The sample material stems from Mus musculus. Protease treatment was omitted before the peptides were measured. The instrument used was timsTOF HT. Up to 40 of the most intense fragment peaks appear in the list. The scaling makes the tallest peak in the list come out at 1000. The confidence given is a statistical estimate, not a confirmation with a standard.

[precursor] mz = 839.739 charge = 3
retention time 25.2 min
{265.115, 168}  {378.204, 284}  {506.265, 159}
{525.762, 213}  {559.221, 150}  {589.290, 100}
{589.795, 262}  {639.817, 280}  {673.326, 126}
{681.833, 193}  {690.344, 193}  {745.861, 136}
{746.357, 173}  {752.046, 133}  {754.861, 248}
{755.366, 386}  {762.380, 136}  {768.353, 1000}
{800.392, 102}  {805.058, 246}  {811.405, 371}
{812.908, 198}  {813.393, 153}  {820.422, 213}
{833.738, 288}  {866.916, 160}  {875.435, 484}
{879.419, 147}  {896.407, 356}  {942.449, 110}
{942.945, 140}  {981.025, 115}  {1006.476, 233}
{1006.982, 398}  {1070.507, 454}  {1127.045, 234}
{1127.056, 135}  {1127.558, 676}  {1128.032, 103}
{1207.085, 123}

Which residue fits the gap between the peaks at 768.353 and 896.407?
The difference is 128.054, which corresponds to glutamine (Q), residue mass 128.059.

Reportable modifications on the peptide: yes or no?
No, none.

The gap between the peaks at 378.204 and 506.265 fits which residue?
Gap: 128.061 | Match: glutamine (Q) | Residue mass: 128.059

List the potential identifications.
TYLQQQMRQTTELQPLHGEES
Estimated probability: 0.99

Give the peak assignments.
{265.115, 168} [b2]  {378.204, 284} [b3]  {506.265, 159} [b4]
{525.762, 213} [unassigned]  {559.221, 150} [unassigned]  {589.290, 100} [b9^2+]
{589.795, 262} [unassigned]  {639.817, 280} [b10^2+]  {673.326, 126} [unassigned]
{681.833, 193} [b11-NH3^2+]  {690.344, 193} [b11^2+]  {745.861, 136} [b12-H2O^2+]
{746.357, 173} [b12-NH3^2+]  {752.046, 133} [unassigned]  {754.861, 248} [b12^2+]
{755.366, 386} [b12^2+ M+1]  {762.380, 136} [b6]  {768.353, 1000} [y7]
{800.392, 102} [unassigned]  {805.058, 246} [unassigned]  {811.405, 371} [b13^2+]
{812.908, 198} [y14^2+]  {813.393, 153} [unassigned]  {820.422, 213} [unassigned]
{833.738, 288} [precursor-H2O^3+]  {866.916, 160} [b14-NH3^2+]  {875.435, 484} [b14^2+]
{879.419, 147} [unassigned]  {896.407, 356} [y8]  {942.449, 110} [y16^2+]
{942.945, 140} [y16^2+ M+1]  {981.025, 115} [unassigned]  {1006.476, 233} [y17^2+]
{1006.982, 398} [y17^2+ M+1]  {1070.507, 454} [y18^2+]  {1127.045, 234} [y19^2+]
{1127.056, 135} [unassigned]  {1127.558, 676} [unassigned]  {1128.032, 103} [unassigned]
{1207.085, 123} [unassigned]

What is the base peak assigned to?
m/z 768.353, ion y7, the last 7 residues (PLHGEES), charge 1+.

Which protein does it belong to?
Hepcidin-2 (Hamp2, Q80T19), residues 24 to 44.

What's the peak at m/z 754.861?
The peak at m/z 754.861 is assigned to b12^2+, which represents the first 12 residues (TYLQQQMRQTTE), charge 2+.

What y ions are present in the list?
y7, y8, y14, y16, y17, y18 and y19.